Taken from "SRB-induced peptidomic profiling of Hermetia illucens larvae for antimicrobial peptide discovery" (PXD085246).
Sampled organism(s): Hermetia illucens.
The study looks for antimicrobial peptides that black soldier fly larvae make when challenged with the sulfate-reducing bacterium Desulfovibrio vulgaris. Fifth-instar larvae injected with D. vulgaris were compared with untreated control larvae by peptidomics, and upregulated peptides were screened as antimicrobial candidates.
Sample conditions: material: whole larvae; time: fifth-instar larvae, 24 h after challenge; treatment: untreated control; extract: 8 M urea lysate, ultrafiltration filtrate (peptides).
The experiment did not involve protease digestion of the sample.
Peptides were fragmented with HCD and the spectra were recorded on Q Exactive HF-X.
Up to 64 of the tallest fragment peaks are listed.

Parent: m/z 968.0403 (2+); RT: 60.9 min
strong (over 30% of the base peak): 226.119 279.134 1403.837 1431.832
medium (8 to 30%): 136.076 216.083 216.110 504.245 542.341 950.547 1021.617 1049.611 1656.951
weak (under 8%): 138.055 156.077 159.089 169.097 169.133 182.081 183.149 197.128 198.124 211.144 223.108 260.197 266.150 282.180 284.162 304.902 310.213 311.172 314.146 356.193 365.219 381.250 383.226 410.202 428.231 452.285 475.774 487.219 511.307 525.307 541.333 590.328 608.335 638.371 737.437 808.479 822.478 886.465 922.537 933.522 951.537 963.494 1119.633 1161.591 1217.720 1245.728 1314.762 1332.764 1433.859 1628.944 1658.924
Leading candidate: VPIREVQQVPVSVPQPY
How sure: confident, 99%
Other candidates: none close
Chemical formula: C89H143N23O25
Error: +1.8 ppm
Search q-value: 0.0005
Species: Hermetia illucens
Measured neutral mass: 1934.066 Da
Stretches of unproven order: V1-P2, R4-Q7, P10-V11, P14-Q15
What each peak is:
136.076 → imm. Y
169.133 → a2
182.081 → y1
183.149 → int. PI-CO
197.128 → b2
198.124 → int. PQ-CO
211.144 → int. PI
226.119 → int. PQ
266.150 → int. PVS-H2O
279.134 → y2
284.162 → int. PVS
310.213 → b3
356.193 → int. VQQ
383.226 → int. VPVS
475.774 → b8^2+
487.219 → y4-NH3
504.245 → y4
525.307 → b9^2+
822.478 → b7
886.465 → y8
933.522 → b8-NH3
950.547 → b8
1021.617 → a9
1049.611 → b9
1245.728 → b11
1314.762 → b12-H2O
1332.764 → b12
1403.837 → a13
1431.832 → b13
1628.944 → a15
1656.951 → b15